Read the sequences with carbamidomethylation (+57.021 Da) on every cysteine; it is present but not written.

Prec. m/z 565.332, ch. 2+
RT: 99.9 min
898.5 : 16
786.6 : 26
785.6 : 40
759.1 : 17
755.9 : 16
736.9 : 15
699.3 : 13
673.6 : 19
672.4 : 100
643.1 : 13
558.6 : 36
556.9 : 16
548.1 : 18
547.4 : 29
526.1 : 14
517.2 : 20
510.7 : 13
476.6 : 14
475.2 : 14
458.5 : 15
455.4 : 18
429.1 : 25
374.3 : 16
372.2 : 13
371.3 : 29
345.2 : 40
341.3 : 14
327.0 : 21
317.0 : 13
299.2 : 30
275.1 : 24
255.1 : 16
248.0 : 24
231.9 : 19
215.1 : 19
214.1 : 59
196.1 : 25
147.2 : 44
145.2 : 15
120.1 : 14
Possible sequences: {"(+43.01)-STLLNALVGAK": "85%", "something unlisted": "15%"}
Modified residues: carbamylation on the N-terminus
Chemical formula: C49H88N14O16
Calculated monoisotopic mass: 1128.6503 Da
Matched intensity: 50%
Bond coverage: 7 of 10
Organism: Methylorubrum extorquens
Order taken from the database: S1-T2, A6-L7, G9-A10
Peak assignments: y1 at 147.2; b2-H2O at 214.1; b2 at 231.9; y3 at 275.1; a3 at 317.0; b3-H2O at 327.0; b3 at 345.2; y4 at 374.3; b4 at 458.5; y6 at 558.6; y7 at 672.4; y8 at 785.6; y8 M+1 at 786.6; y9 at 898.5

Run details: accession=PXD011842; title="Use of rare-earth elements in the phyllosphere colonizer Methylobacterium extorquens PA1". Species of origin: Methylorubrum extorquens PA1. Sample details: strain: PA1; material: bacterial cells. enzyme=trypsin. Setup: Orbitrap Fusion, HCD. Low-resolution MS/MS; allow 0.5 m/z on fragment masses.